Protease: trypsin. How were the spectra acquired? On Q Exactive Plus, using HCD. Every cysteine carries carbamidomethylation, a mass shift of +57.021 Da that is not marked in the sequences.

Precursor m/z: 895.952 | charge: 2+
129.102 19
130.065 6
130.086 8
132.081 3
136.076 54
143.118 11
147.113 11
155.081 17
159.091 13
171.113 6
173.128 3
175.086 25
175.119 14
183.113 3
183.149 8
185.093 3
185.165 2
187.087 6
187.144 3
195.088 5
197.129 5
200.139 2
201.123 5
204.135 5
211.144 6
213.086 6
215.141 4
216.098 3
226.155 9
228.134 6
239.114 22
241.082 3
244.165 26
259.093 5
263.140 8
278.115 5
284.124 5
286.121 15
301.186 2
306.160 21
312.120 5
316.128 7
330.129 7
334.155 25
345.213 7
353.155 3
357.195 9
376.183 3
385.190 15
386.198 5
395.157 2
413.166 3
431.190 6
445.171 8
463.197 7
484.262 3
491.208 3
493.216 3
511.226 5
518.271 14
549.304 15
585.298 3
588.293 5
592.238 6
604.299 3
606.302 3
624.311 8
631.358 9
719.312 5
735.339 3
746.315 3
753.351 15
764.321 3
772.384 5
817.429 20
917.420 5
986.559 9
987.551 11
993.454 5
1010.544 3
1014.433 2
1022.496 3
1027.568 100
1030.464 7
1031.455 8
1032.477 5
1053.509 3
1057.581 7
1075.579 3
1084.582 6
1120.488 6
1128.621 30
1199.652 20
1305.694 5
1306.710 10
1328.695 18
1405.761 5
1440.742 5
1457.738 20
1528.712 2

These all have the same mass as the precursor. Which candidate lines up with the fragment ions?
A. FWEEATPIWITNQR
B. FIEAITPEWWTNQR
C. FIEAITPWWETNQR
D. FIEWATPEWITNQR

The answer is FWEEATPIWITNQR, option A.

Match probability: 90%
Peak identities: y1 at 175.119 | y4 at 518.271 | y5 at 631.358 | y6 at 817.429 | y8 at 1027.568 | y9 at 1128.621 | y10 at 1199.652 | y11 at 1328.695 | y12 at 1457.738 | b2 at 334.155 | b3 at 463.197 | b4 at 592.238 | b6 at 764.321 | y8-NH3 at 1010.544 | b6-H2O at 746.315 | a2 at 306.160 | int EEA-H2O at 312.120 | int EEA at 330.129 | int WEE at 445.171 | imm(W) at 159.091